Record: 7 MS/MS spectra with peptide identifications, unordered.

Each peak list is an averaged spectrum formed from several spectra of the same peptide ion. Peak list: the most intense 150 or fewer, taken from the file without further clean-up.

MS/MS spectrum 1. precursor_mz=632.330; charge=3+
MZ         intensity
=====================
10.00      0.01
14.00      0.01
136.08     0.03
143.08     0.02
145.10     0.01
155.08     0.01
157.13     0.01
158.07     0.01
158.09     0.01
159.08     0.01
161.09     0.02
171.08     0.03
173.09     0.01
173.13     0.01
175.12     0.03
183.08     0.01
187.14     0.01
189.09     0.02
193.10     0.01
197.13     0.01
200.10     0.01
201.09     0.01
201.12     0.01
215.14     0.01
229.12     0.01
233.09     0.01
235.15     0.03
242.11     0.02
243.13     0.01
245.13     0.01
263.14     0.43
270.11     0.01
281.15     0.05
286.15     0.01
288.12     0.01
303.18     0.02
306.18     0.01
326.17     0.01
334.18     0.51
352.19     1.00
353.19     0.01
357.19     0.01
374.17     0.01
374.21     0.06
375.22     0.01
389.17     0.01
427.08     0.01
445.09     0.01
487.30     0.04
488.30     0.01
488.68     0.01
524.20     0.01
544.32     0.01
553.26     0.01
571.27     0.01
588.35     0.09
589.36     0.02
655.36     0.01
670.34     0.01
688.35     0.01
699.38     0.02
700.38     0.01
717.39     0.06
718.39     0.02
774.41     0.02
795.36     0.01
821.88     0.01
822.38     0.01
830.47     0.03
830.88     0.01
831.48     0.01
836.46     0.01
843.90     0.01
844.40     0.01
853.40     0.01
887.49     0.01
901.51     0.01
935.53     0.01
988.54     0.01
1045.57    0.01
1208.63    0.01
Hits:
#1 STAES(prop)IVYSALETLAQR [confident]
Identified fragments:
y5 588.35
y6 717.39
y3 374.21
y4 487.30
y1 175.12
y7 830.47
immonium Y 136.08
b2-18 171.08
a2 161.09
b2 189.09
b3-18 242.11
y6+i 718.39
y5+i 589.36
y2 303.18
y6-18 699.38
y8 901.51
y3+i 375.22
y9 988.54
y7+i 831.48
y4+i 488.30
y3-17 357.19
y2-17 286.15
y6-18+i 700.38
b4 389.17
y1-17 158.09

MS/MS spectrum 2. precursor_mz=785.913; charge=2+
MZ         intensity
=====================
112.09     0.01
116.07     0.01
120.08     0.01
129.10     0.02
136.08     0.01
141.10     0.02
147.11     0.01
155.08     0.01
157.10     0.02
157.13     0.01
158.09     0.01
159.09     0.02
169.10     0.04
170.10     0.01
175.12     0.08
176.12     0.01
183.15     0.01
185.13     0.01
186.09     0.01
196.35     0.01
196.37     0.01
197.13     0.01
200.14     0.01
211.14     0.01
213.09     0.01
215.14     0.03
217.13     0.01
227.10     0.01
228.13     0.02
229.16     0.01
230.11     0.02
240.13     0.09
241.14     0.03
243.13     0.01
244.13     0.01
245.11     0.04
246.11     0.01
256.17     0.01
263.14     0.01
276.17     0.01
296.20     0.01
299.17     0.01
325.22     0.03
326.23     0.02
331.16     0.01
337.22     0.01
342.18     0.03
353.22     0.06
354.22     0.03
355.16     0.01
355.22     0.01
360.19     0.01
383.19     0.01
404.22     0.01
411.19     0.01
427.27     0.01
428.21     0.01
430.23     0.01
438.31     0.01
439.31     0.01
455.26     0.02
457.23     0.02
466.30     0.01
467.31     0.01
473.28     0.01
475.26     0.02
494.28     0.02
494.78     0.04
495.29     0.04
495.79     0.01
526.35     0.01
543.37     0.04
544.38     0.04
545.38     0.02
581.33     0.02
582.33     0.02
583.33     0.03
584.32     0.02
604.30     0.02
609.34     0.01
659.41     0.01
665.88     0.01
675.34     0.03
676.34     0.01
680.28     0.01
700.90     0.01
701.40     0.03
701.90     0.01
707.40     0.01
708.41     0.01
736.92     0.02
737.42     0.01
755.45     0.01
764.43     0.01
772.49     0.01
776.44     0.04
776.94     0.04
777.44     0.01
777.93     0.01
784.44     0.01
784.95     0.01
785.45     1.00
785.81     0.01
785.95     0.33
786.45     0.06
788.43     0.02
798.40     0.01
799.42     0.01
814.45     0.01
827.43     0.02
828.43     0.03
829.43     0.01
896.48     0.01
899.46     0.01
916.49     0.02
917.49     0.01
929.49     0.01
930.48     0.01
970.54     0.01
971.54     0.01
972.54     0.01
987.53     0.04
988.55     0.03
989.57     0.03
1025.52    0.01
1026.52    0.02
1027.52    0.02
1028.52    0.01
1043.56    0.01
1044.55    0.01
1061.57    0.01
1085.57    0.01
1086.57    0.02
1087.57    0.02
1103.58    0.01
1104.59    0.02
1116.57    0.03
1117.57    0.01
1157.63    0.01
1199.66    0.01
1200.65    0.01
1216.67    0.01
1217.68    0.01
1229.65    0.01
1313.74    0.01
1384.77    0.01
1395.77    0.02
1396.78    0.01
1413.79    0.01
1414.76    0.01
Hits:
#1 (cam)-VANLEAQLAEAQTR [confident]
Identified fragments:
y1 175.12
y9 987.53
y10 1116.57
y6 675.34
b3 342.18
y7 788.43
b4 455.26
a1 129.10
b1 157.10
y8 916.49
y5 604.30
y4 475.26
b2 228.13
y1+i 176.12
internal-ANL 299.17
y10+i 1117.57
y11 1229.65
internal-ANLE 428.21
immonium R-17 112.09
b8 896.48
y2 276.17
y3 404.22
y8+i 917.49
a2 200.14
a4 427.27
y6+i 676.34
y8-17 899.46
y1-17 158.09

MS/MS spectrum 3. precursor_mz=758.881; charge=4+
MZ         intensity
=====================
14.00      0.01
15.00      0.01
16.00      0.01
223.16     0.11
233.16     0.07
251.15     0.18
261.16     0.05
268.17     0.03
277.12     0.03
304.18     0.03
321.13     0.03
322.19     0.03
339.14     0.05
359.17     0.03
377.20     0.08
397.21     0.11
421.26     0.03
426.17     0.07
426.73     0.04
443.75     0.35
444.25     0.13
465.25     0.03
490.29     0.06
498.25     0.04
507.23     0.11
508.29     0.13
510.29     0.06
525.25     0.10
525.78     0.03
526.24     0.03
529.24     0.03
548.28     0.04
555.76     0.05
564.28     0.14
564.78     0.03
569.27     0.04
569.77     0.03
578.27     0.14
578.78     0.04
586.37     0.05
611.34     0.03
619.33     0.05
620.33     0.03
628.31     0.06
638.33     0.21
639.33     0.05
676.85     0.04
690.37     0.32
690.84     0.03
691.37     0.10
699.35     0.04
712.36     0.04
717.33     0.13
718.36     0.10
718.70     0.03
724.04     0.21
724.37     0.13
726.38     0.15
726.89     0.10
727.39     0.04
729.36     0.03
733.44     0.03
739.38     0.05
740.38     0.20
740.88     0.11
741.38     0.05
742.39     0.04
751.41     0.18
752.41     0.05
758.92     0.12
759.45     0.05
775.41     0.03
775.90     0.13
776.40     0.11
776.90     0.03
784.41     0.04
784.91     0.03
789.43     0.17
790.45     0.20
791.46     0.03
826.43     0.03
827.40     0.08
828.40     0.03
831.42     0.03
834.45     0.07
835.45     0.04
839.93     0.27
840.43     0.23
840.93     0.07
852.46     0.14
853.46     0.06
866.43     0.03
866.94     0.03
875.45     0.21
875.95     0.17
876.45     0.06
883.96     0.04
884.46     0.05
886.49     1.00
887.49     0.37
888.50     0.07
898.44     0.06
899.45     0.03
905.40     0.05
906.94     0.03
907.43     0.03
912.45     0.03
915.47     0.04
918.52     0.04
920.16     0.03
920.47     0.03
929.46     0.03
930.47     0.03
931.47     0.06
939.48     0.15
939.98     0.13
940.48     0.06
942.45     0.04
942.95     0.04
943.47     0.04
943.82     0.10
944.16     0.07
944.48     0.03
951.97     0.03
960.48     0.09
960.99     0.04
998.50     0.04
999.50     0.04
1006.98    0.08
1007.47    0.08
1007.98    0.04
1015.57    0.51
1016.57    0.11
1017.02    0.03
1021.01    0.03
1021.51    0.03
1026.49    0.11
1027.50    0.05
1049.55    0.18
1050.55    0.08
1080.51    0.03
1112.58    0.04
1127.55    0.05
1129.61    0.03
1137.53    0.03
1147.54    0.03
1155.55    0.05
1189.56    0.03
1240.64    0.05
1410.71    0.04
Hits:
#1 NSHSVIITPGY(ac)GM(ox)AVAQAQYPVAEITEK [fairly confident]
Identified fragments:
y8 886.49
y8+i 887.49
y8(2+) 443.75
y6 690.37
b6 638.33
y9 1049.55
b7 751.41
y7 789.43
b8 852.46
y8(2+)+i 444.25
b5-18 507.23
internal-PVAE 397.21
y6+i 691.37
b5 525.25
y9+i 1050.55
y3 377.20
b8-18 834.45
b4 426.17
y8+2i 888.50
internal-PVAEI 510.29
y4 490.29
b8+i 853.46
b7+i 752.41
y5 619.33
b6+i 639.33
b3 339.14
b8(2+) 426.73
b8-18+i 835.45
internal-PVAEIT 611.34
b5+i 526.24
y5+i 620.33
internal-PVA 268.17
b3-18 321.13

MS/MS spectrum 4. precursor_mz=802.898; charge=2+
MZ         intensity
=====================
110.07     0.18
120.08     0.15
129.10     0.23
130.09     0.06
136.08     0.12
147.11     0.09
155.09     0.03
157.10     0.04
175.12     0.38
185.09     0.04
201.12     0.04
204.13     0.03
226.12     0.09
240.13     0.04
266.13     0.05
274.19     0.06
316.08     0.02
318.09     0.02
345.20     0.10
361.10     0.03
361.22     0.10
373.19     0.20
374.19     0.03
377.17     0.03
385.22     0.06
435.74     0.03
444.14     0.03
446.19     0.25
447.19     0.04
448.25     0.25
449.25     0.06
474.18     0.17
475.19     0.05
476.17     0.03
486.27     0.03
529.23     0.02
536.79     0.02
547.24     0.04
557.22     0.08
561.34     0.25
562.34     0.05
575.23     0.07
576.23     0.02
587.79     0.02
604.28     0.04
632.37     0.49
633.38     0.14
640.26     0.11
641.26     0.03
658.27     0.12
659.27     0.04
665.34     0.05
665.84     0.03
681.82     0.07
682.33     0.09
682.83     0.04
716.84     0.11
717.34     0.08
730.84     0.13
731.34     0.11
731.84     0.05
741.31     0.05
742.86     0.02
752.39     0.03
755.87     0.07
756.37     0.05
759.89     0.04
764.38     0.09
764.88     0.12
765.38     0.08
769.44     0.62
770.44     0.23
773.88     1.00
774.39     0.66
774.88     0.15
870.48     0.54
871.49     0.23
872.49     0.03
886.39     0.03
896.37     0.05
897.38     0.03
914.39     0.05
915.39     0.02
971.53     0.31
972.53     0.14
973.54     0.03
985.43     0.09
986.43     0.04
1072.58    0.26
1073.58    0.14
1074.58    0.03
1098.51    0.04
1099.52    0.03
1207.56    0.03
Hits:
#1 IC(cam)GVCTTTHALSSVR [confident]
Identified fragments:
y7 769.44
y8 870.48
y6 632.37
y1 175.12
y9 971.53
y10 1072.58
y5 561.34
y4 448.25
y8+i 871.49
internal-GV-28 129.10
y7+i 770.44
immonium H 110.07
y10+i 1073.58
y6+i 633.38
y9+i 972.53
y3 361.22
y7(2+) 385.22
y2 274.19
y4+i 449.25
y5+i 562.34
internal-GV 157.10
internal-LS 201.12
y8+2i 872.49
y9(2+) 486.27
y10+2i 1074.58
y8(2+) 435.74
y9+2i 973.54
y10(2+) 536.79

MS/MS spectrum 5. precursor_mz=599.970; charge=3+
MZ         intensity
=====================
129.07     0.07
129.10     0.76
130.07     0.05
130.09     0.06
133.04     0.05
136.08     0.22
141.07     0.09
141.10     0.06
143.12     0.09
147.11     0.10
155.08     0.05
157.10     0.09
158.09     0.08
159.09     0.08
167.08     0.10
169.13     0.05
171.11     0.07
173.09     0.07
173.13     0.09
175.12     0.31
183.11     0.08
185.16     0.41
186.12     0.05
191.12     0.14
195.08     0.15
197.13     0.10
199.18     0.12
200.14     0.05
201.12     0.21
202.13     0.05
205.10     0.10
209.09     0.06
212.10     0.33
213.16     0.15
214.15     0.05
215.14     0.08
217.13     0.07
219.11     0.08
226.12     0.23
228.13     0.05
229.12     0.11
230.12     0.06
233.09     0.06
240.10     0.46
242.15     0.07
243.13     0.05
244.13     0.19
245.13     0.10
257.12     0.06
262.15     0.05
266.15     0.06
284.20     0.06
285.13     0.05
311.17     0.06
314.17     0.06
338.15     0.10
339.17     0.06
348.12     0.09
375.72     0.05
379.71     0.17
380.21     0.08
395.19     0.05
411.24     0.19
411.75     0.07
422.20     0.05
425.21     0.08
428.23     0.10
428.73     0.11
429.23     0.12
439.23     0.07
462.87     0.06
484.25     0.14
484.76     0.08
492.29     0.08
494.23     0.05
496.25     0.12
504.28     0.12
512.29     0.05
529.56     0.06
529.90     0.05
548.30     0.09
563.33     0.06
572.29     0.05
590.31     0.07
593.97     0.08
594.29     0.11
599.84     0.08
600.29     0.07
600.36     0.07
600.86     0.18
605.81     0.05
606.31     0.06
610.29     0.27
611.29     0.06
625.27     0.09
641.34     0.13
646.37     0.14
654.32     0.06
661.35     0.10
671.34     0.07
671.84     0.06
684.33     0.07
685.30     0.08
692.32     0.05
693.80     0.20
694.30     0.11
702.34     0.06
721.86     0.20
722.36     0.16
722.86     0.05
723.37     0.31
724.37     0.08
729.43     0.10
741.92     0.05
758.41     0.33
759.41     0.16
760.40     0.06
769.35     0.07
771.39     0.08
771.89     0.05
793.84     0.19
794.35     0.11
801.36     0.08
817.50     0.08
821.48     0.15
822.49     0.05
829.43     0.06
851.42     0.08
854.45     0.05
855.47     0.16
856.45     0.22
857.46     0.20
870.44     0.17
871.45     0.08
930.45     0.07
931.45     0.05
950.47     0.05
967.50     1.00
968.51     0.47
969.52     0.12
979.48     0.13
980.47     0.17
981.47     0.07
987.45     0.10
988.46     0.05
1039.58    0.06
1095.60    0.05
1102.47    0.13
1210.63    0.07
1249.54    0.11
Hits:
#1 (cam)-QAVTMDKPFLNAYSR [confident]
Identified fragments:
y8 967.50
y8+i 968.51
b2-17 240.10
y6 723.37
y1 175.12
y5 610.29
immonium Y 136.08
y12(2+) 721.86
y7 870.44
y12(2+)+i 722.36
y8(2+) 484.25
y8+2i 969.52
y4 496.25
precursor-17(3+) 594.29
y2-17 245.13
y9(2+) 548.30
internal-TMD 348.12
b6-18 685.30
y7+i 871.45
a1 158.09
y3 425.21
y13(2+) 771.39
y6+i 724.37
precursor-18(3+) 593.97
y11(2+) 671.34
b4-18 439.23
y10 1210.63
y5+i 611.29
y11(2+)+i 671.84
y10(2+)+i 606.31
b3-17 339.17
y10(2+) 605.81
y9 1095.60
y8-17 950.47
y12(2+)+2i 722.86
y13(2+)+i 771.89
y2 262.15

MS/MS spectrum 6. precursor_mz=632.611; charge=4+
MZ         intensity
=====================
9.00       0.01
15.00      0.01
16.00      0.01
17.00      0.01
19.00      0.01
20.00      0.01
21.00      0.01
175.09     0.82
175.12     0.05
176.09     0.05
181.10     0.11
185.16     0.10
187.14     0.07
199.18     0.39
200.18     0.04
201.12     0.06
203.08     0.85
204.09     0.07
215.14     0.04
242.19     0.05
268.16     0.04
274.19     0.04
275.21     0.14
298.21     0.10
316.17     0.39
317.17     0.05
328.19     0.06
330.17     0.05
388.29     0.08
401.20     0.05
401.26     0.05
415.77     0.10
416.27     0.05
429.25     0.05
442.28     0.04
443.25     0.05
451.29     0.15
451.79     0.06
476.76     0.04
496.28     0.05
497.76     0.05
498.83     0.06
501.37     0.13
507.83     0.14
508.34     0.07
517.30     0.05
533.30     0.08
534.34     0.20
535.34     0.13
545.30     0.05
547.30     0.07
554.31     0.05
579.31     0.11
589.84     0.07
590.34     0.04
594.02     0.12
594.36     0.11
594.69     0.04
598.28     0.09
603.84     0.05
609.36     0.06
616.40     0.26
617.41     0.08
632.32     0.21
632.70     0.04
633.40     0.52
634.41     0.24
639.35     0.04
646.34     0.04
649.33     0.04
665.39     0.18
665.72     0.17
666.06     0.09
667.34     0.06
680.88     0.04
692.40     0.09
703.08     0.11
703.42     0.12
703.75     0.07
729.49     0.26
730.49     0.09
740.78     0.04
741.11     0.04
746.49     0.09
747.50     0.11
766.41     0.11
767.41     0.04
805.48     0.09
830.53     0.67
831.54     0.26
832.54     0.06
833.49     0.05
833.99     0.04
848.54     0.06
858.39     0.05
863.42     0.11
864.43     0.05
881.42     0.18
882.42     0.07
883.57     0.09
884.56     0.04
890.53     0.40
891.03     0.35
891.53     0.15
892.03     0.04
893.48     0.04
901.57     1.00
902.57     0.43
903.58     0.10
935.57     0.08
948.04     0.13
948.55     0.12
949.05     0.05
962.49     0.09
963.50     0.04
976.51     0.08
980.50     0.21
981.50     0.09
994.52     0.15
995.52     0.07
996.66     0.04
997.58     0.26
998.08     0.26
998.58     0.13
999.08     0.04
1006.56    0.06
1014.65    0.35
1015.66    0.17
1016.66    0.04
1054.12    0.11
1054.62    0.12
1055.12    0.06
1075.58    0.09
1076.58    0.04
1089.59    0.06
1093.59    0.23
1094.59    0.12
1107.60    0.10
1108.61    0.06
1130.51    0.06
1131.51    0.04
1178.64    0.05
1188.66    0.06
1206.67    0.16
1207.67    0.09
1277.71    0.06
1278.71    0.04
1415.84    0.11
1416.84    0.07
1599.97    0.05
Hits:
#1 MALIVDPM(cam)LATGGSVIATIDLLKK [fairly confident]
#2 MALIVD(cam)PMLATGGSVIATIDLLKK [doubtful]
Identified fragments for the first candidate:
y8 901.57
b2 203.08
a2 175.09
y7 830.53
y8+i 902.57
b3 316.17
y9 1014.65
y7+i 831.54
y6 729.49
y5 616.40
y9+i 1015.66
y8(2+) 451.29
y2 275.21
y9(2+) 507.83
y4 501.37
y14 1415.84
y7(2+) 415.77
y8+2i 903.58
internal-ALI 298.21
y8-18 883.57
y6+i 730.49
y3 388.29
y5+i 617.41
internal-TI-28 187.14
y14+i 1416.84
y9(2+)+i 508.34
b2+i 204.09
y8(2+)+i 451.79
internal-IVD 328.19
y9-18(2+) 498.83
y7+2i 832.54
b3+i 317.17
internal-TID 330.17
a2+i 176.09
internal-TIDL 443.25
internal-LK 242.19
a4 401.26
y7(2+)+i 416.27
b4 429.25
internal-ATID 401.20
y16 1599.97
y8-18+i 884.56
y9+2i 1016.66
y8-18(2+) 442.28
internal-TI 215.14

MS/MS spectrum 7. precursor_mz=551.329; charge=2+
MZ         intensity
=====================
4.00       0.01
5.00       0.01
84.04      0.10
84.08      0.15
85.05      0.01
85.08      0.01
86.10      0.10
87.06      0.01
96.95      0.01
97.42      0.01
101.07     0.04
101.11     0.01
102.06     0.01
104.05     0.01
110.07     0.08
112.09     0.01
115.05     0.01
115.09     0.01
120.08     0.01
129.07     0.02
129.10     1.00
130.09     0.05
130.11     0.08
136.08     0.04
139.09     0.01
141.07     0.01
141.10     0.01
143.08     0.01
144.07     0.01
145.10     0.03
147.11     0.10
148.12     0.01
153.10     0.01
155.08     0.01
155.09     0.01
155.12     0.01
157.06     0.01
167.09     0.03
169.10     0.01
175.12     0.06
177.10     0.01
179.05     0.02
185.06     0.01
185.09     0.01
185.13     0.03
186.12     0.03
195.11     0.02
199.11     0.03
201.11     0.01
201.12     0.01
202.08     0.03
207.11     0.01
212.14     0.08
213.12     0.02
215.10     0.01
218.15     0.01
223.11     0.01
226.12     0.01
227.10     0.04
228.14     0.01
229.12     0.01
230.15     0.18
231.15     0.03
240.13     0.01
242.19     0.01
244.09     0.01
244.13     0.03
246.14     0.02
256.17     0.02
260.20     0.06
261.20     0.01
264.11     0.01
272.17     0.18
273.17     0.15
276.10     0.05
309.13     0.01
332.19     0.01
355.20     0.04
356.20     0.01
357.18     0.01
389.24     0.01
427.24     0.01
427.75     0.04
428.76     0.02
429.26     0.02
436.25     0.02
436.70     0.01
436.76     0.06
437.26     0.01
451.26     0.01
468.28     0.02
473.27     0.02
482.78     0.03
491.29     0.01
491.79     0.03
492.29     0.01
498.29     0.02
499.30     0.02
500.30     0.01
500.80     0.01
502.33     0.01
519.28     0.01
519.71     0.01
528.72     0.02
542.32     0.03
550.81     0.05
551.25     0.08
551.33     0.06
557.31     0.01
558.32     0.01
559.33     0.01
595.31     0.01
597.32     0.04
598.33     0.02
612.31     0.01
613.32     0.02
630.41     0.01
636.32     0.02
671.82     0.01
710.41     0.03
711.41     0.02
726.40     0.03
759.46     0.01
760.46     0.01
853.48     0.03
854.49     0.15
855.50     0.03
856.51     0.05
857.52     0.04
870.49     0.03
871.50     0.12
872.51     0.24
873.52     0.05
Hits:
#1 TKP(ox)EKLELK [confident]
Identified fragments:
y1-18 129.10
y7 872.51
b2 230.15
immonium K-17 84.08
y7-18 854.49
immonium L/I 86.10
y1 147.11
immonium E-18 84.04
y1-18+i 130.11
b2-18 212.14
precursor(2+) 551.33
y2 260.20
y7(2+) 436.76
y1-17 130.09
y7+i 873.52
y7-18(2+) 427.75
precursor-18(2+) 542.32
internal-P(ox)EKLEL 726.40
y7-18+i 855.50
b2+i 231.15
internal-P(ox)EKLE 613.32
b2-17 213.12
immonium E 102.06
y7(2+)+i 437.26
y4 502.33
y8(2+) 500.80
y5 630.41
y2+i 261.20
y3 389.24
y6 759.46
immonium K-17+i 85.08
y1+i 148.12
y6+i 760.46
immonium K 101.11
y2-18 242.19
immonium E-18+i 85.05

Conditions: Sample origin: Escherichia coli. Peptide fragmentation: HCD.